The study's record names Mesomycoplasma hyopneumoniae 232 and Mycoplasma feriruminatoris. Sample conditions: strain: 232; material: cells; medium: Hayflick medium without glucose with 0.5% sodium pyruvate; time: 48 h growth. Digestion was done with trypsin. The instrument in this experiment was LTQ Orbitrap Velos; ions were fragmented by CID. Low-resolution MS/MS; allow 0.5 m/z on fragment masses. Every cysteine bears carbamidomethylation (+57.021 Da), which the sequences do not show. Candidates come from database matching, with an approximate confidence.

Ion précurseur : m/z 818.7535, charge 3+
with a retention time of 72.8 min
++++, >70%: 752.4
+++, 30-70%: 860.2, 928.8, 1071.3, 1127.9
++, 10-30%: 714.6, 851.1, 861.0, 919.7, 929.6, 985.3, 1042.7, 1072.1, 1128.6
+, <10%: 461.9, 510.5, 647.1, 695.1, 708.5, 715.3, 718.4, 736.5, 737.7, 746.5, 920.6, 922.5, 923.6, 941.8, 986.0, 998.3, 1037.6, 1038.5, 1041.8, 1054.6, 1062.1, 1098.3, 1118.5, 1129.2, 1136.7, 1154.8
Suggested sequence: TVLGDIHPSELGVVDCHDHLIK
Confidence: 99%
Modifications: only the fixed ones
Formula: C107H172N30O34S
Calculated monoisotopic mass: 2453.2373 Da
Precursor error: +0.6 ppm
Intensity explained: 77%
Cleavages seen: 14 of 21
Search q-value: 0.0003
Protein match: Phosphotriesterase-related protein (mhp389, Q600R5)
Residues: 7-28
Taxon: Mesomycoplasma hyopneumoniae
Interpreted peaks:
752.4  y20^3+
1127.9  y20^2+
860.2  y15^2+
1071.3  y19^2+
928.8  y16^2+
985.3  y17^2+
1042.7  y18^2+
919.7  y16-H2O^2+
851.1  y15-H2O^2+
714.6  y19^3+
1098.3  b20^2+
736.5  b7
922.5  y7
1118.5  y9-H2O or y20-H2O^2+
1037.6  y8
510.5  y4
1154.8  b21^2+
1038.5  y8 13C
1041.8  b19^2+
647.1  y11^2+
1136.7  y9
461.9  y7^2+
1062.1  y19-H2O^2+
718.4  b7-H2O
737.7  b7 13C
923.6  y7 13C